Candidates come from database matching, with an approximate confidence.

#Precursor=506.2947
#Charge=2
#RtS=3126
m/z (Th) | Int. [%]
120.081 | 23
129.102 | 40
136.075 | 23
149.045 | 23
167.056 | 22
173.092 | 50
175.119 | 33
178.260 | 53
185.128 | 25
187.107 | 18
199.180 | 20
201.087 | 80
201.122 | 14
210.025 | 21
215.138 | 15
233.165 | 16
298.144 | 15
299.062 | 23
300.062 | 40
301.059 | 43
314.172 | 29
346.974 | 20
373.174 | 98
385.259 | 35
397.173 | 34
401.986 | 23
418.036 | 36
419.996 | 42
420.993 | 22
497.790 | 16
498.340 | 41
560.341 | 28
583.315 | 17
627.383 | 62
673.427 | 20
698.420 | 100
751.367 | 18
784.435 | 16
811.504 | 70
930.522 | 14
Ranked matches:
  AELAELPLR, probability 99%
PTMs: none
Error: -1.2 ppm
Matched intensity: 37%
Backbone bonds with an ion: 6 of 8
Protein's organism: Mus musculus
Precursor neutral mass: 1010.575 Da
Residues the ladder does not order: A1-E2, P7-L8
Labelled peaks: 173.092 a2 | 175.119 y1 | 201.087 b2 | 314.172 b3 | 385.259 y3 | 498.340 y4 | 627.383 y5 | 698.420 y6 | 811.504 y7

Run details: The sample derives from Mus musculus. Recorded for this sample: material: brain; time: adult; extract: 80S ribosome (monosome) proteins. Proteins were digested with trypsin. Tandem mass spectra were obtained on Orbitrap Fusion Lumos by means of HCD fragmentation.